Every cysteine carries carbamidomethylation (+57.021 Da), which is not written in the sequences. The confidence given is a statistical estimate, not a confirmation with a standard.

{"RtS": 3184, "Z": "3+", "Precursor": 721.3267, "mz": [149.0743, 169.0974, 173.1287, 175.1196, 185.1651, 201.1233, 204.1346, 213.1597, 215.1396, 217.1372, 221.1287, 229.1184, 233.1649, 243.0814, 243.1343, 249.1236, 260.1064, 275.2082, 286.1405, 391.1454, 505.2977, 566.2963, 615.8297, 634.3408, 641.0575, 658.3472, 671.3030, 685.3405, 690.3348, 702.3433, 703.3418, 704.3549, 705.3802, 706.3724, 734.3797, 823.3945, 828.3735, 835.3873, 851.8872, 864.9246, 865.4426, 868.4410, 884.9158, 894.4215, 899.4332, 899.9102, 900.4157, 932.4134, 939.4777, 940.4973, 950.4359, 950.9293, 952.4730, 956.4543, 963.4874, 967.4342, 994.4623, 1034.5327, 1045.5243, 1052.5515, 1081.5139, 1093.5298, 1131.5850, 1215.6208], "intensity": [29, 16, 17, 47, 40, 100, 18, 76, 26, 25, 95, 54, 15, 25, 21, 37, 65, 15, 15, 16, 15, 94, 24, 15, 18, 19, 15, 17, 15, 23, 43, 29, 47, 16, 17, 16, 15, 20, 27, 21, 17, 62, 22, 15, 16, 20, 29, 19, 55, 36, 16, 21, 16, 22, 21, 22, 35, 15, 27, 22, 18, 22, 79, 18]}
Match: DIACGCQYLEENHFIHR
Estimated confidence: 90%
Also possible: none found
Molecular formula: C92H136N28O29S2 | Bond coverage: 6 of 16 | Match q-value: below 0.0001 | Order not shown by the fragments: D1-I2, A3-C4, C6-L9, E11-H16
Peak annotations: {"175.1196": "y1", "201.1233": "a2", "229.1184": "b2", "823.3945": "y12++", "851.8872": "y13++", "952.4730": "y7", "967.4342": "y15++", "1081.5139": "y8"}

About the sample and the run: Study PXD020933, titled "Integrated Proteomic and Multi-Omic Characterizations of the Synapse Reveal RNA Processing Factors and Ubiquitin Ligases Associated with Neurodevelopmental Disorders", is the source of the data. The study's record names Homo sapiens and Mus musculus. PSD fractionation (sucrose/Triton/deoxycholate) or antibody immunoprecipitation from cortex lysate; SDS-PAGE, gel slices trypsin-digested, peptides extracted, stage-tip desalting; nanoLC (EASY-nLC1200) on Q Exactive Plus Orbitrap. Sample details: strain: hiPSC-derived induced neurons; material: induced neurons; time: 3 weeks; extract: postsynaptic density fraction. Digestion enzyme: trypsin. Fragmentation mode: HCD.